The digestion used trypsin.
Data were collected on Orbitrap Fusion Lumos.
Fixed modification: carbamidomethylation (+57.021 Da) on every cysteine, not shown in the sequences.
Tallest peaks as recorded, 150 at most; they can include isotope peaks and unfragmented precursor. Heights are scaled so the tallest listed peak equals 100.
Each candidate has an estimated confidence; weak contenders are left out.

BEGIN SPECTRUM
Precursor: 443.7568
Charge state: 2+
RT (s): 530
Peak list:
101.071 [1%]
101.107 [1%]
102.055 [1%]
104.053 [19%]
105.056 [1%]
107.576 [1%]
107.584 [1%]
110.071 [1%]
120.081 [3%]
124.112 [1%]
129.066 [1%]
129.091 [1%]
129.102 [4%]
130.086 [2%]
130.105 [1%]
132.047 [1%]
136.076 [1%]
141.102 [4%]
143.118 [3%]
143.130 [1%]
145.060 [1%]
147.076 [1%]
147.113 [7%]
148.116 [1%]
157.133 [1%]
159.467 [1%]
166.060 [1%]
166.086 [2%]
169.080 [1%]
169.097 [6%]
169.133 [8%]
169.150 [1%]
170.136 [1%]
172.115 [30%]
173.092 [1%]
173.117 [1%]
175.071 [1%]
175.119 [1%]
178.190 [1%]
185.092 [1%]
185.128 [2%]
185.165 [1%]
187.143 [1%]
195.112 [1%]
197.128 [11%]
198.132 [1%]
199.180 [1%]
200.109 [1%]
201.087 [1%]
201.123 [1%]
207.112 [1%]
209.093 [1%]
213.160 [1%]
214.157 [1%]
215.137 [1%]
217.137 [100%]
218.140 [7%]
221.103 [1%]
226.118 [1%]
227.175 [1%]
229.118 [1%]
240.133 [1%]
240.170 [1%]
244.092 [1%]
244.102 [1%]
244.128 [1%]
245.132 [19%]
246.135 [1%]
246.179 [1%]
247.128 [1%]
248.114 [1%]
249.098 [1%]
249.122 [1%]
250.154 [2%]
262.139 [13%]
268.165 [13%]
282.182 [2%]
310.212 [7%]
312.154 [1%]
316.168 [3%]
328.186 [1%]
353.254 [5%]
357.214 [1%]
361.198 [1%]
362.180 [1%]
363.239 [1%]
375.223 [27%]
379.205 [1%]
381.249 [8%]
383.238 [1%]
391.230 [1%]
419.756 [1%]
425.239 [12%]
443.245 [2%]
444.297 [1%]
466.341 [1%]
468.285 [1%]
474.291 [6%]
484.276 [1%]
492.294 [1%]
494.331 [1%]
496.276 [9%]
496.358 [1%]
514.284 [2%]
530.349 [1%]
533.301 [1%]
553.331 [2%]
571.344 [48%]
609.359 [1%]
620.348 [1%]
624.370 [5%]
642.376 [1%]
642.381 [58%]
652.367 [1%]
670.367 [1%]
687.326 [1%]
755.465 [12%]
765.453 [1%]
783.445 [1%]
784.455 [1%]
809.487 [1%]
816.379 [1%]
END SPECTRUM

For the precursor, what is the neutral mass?
Applying (m/z − 1.00728) × 2 yields 885.499 Da.

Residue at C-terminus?
Lysine (K).

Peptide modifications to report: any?
No modifications to list.

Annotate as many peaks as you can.
- y1, 147.113
- y2, 262.139
- y3, 375.223
- y6, 642.381
- y7, 755.465
- b2, 245.132
- y1-H2O, 129.102
- y1-NH3, 130.086
- y2-H2O, 244.128
- y3-H2O, 357.214
- y6-H2O, 624.370
- a2, 217.137
- II-CO internal, 199.180
- ID-CO internal, 201.123
- II internal, 227.175
- ID internal, 229.118
- IGP internal, 268.165
- IGPI internal, 381.249
- immonium K, 101.107
- immonium M, 104.053
- immonium M iso1, 105.056
- y1-H2O iso1, 130.105
- y1 iso1, 148.116
- a2 iso1, 218.140
- b2 iso1, 246.135

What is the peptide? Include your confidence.
1) MIGPIIDK (near certain, 98%)

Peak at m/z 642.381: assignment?
The annotation at m/z 642.381 is y6, which stands for the last 6 residues (GPIIDK), charge 1+.